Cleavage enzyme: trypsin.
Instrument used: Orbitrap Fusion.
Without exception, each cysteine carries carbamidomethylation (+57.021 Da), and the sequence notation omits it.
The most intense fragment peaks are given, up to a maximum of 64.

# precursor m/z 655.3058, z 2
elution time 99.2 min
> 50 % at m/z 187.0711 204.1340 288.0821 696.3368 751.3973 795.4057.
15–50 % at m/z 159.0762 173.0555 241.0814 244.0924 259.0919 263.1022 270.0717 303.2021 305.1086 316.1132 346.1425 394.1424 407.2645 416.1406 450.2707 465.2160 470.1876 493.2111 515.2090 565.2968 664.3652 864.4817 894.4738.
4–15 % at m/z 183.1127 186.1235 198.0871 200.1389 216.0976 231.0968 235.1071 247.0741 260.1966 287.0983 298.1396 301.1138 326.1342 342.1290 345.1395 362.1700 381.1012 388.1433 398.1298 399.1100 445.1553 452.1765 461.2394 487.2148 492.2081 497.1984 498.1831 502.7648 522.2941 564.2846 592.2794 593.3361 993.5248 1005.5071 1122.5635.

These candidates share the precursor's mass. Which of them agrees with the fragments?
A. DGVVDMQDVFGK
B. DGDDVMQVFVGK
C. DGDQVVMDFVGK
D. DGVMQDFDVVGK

Final answer: C, DGDQVVMDFVGK.

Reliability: very strong, 99%
Labelled peaks: b2 173.0555; y2-H2O 186.1235; y2 204.1340; int(DQ-CO) 216.0976; int(DF-CO) 235.1071; int(DQ) 244.0924; int(MD) 247.0741; int(DF) 263.1022; b3-H2O 270.0717; b3 288.0821; int(GDQ) 301.1138; y3 303.2021; int(VMD) 346.1425; int(DFV) 362.1700; a4 388.1433; int(MDF) 394.1424; b4-H2O 398.1298; b4-NH3 399.1100; b4 416.1406; y4 450.2707; a5 487.2148; int(VMDF) 493.2111; b5-H2O 497.1984; b5-NH3 498.1831; y9-H2O++ 502.7648; b5 515.2090; y5 565.2968; y6 696.3368; y7 795.4057; y8 894.4738; y9-NH3 1005.5071